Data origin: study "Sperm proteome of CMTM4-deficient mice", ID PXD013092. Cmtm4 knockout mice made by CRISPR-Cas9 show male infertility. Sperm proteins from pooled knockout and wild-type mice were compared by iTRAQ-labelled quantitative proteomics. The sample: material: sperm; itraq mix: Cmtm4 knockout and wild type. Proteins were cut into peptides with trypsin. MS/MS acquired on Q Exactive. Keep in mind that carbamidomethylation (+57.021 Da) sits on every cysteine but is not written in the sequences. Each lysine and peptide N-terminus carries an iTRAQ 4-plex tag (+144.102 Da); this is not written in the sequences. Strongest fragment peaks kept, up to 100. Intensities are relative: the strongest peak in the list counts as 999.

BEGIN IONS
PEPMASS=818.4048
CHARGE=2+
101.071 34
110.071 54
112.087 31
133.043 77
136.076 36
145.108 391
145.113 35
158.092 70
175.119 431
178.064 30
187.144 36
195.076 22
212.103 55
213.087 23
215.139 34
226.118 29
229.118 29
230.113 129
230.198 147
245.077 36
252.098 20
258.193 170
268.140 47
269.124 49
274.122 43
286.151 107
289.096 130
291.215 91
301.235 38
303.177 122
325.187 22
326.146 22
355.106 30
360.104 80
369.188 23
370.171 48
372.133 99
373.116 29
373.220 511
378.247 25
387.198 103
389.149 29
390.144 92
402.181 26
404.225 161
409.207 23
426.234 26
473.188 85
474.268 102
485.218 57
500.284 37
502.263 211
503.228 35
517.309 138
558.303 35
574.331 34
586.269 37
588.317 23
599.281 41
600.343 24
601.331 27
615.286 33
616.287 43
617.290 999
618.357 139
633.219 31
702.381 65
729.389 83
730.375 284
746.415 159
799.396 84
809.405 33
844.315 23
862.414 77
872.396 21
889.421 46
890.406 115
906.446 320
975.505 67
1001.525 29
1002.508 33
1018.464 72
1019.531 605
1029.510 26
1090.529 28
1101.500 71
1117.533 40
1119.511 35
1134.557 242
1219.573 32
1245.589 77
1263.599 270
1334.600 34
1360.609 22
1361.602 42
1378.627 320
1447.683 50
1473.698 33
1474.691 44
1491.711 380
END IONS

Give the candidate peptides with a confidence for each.
LDEDLCQTLTQR
Assignment confidence: probable, 90%
Competing matches: none in contention

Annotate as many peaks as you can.
mz,ion
175.119,y1
303.177,y2
404.225,y3
517.309,y4
618.357,y5
746.415,y6
906.446,y7
1019.531,y8
1134.557,y9
1263.599,y10
1378.627,y11
258.193,b1
373.220,b2
502.263,b3
617.290,b4
730.375,b5
890.406,b6
1018.464,b7
1119.511,b8
158.092,y1-NH3
286.151,y2-NH3
387.198,y3-NH3
500.284,y4-NH3
600.343,y5-H2O
601.331,y5-NH3
729.389,y6-NH3
889.421,y7-NH3
1001.525,y8-H2O
1002.508,y8-NH3
1117.533,y9-NH3
1245.589,y10-H2O
1360.609,y11-H2O
1361.602,y11-NH3
599.281,b4-H2O
872.396,b6-H2O
1101.500,b8-H2O
230.198,a1
474.268,a3
702.381,a5
862.414,a6
809.405,precursor-H2O++
187.144,TL-CO internal
212.103,QT-H2O internal
215.139,TL internal
229.118,DL internal
230.113,QT internal
245.077,DE internal
274.122,LC internal
289.096,CQ internal
360.104,DED internal
372.133,CQT-H2O internal
389.149,DLC internal
390.144,CQT internal
402.181,LCQ internal
473.188,DEDL internal
503.228,LCQT internal
101.071,imm. Q
112.087,imm. R-NH3
133.043,imm. C(cam)
145.108,tag ion

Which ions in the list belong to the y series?
y1, y2, y3, y4, y5, y6, y7, y8, y9, y10 and y11.

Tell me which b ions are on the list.
b1, b2, b3, b4, b5, b6, b7 and b8.

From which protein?
Speriolin (Spatc1, Q148B6), residues 381 to 392.